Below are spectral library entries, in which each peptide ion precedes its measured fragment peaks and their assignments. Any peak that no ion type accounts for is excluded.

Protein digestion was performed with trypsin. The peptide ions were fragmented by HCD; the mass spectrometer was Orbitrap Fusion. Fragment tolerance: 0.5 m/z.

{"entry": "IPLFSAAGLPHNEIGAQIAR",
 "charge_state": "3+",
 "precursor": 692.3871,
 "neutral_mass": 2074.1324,
 "peakList": [[1206.58, 361, "y11+ isotope"], [1205.61, 727, "y11+"], [1108.52, 167, "y10+"], [981.47, 199, "y19++"], [972.48, 192, "y9+ isotope"], [971.46, 324, "y9+"], [933.00, 400, "y18++"], [876.43, 999, "y17++"], [857.43, 159, "y8+"], [803.41, 564, "y16++"], [759.36, 314, "y15++ or b15++"], [757.39, 138, "b8+"], [728.36, 235, "y7+"], [723.87, 363, "y14++"], [688.86, 195, "y13++"], [674.41, 147, "b13++"], [654.68, 538, "y19+++"], [629.37, 280, "b6+"], [603.32, 616, "y11++"], [558.34, 177, "y5+ or b5+"], [324.18, 147, "b3+"], [211.11, 678, "b2+"], [183.16, 719, "a2+"], [175.14, 139, "y1+"]]}
Confidence: 0.99